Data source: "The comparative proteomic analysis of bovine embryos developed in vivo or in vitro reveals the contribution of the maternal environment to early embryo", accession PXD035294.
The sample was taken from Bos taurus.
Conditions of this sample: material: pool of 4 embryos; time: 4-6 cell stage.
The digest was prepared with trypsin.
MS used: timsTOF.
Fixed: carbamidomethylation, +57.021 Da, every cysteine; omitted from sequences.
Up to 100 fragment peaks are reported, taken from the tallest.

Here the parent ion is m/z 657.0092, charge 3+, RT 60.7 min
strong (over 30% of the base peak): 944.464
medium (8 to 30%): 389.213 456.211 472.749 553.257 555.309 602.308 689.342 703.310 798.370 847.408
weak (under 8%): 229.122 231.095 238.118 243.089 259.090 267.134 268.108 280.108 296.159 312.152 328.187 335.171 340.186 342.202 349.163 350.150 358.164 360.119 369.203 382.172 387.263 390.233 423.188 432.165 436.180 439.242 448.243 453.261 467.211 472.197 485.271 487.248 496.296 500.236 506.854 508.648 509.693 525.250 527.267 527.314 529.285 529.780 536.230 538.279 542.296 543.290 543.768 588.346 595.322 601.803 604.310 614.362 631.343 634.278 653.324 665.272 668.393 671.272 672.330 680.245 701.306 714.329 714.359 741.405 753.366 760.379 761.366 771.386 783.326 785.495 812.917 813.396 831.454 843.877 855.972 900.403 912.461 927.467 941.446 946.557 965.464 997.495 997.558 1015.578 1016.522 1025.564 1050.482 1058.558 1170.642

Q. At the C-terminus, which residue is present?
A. That is lysine (K).

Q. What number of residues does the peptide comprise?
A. It contains 18 residues.

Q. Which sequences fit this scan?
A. EEVNVVEILPSASPDDKK
ID confidence: 99%

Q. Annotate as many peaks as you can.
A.
a2+: 231.10
b2+: 259.09
int(VVE): 328.19
int(VEI): 342.20
b3+: 358.16
y3+: 390.23
b4+: 472.20
y4-H2O+: 487.25
y10++: 529.29
b5-H2O+: 553.26
y5+: 602.31
b6-NH3+: 653.32
y6-NH3+: 672.33
y6+: 689.34
y7+: 760.38
y8+: 847.41
y16++: 855.97
b8+: 912.46
y9+: 944.46
a9+: 997.56
b9+: 1025.56
y11+: 1170.64

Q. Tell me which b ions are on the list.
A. b2, b3, b4, b8 and b9.